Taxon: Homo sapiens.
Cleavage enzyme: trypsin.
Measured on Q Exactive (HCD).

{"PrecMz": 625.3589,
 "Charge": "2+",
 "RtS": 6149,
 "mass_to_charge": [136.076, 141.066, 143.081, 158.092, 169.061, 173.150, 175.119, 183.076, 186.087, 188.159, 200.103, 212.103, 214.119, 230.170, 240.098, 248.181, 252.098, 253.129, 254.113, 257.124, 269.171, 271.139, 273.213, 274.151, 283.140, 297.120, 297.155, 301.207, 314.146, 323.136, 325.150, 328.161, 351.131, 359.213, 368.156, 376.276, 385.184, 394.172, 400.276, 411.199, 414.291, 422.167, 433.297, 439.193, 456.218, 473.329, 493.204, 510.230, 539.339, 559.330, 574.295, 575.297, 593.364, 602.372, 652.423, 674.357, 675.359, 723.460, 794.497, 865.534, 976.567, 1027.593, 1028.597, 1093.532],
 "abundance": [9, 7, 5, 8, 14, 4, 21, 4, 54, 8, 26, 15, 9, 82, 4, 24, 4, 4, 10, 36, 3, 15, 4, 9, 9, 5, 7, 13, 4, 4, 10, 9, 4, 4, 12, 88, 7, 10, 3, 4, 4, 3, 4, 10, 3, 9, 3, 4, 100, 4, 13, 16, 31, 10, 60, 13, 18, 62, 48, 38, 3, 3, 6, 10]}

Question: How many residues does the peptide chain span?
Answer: The peptide has 10 residues.

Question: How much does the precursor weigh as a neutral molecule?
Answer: It is 1248.703 Da, since (m/z − 1.00728) × 2 gives that value.

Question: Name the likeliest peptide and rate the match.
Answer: ANAQAAALYK(+229.16) 0.99

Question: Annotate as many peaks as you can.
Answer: Imm-Y at 136.076; AA internal at 143.081; a2 at 158.092; b2-NH3 at 169.061; b2 at 186.087; AQ internal at 200.103; AAA internal at 214.119; cleaved tag at 230.170; b3-NH3 at 240.098; b3 at 257.124; AQA internal at 271.139; NAQ internal at 314.146; b4-NH3 at 368.156; y1 at 376.276; b4 at 385.184; b5-NH3 at 439.193; b5 at 456.218; b6-NH3 at 510.230; y2 at 539.339; y3 at 652.423; y4 at 723.460; y5 at 794.497; y6 at 865.534; y7-NH3 at 976.567